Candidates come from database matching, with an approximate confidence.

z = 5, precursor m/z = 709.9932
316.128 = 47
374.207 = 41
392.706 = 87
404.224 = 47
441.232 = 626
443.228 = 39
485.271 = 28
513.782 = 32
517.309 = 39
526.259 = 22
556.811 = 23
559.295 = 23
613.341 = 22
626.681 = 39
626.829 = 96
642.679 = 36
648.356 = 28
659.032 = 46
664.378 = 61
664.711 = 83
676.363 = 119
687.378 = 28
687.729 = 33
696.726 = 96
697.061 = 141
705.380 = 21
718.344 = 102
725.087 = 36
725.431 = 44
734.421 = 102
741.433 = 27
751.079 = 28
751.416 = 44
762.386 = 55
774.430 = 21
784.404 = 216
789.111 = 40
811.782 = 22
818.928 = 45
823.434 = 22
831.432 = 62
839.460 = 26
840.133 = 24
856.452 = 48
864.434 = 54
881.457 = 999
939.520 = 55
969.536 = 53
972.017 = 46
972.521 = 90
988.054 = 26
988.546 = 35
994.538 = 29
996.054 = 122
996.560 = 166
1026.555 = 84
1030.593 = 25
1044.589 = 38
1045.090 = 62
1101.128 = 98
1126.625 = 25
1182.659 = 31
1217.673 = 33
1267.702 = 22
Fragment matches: 559.295: y4, 784.404: y6, 392.706: y6++, 881.457: y7, 441.232: y7++, 994.538: y8, 687.378: y30^5, 856.452: b7, 969.536: b8, 485.271: b8++, 1026.555: b9, 513.782: b9++, 626.829: b11++, 676.363: b12++, 762.386: b14++, 818.928: b15++, 939.520: b17++, 626.681: b17+++, 996.054: b18++, 664.378: b18+++, 1044.589: b19++, 696.726: b19+++, 1101.128: b20++, 734.421: b20+++, 1182.659: b21++, 996.560: b27+++, 864.434: y7-NH3, 1217.673: b22-NH3++, 1267.702: b23-H2O++, 374.207: internal-PLY, 664.711: b18+++ M+1, 697.061: b19+++ M+1, 1045.090: b19++ M+1
First choice: IKREVDDLGPEVGDIKIIPLYSTLPPQQQQR
Match probability: 0.99
Calculated mass: 3544.9253 Da | Share of listed intensity explained: 77% | Bonds covered: 17 of 30 | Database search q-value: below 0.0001 | Stretches of unproven order: K2-D7, P10-E11, G13-D14, K16-I17, S22-T23, P26-Q27, Q28-R31

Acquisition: Organisms in this study: Homo sapiens and Mus musculus. The proteins had been digested by trypsin. The mass spectrometer was Q Exactive.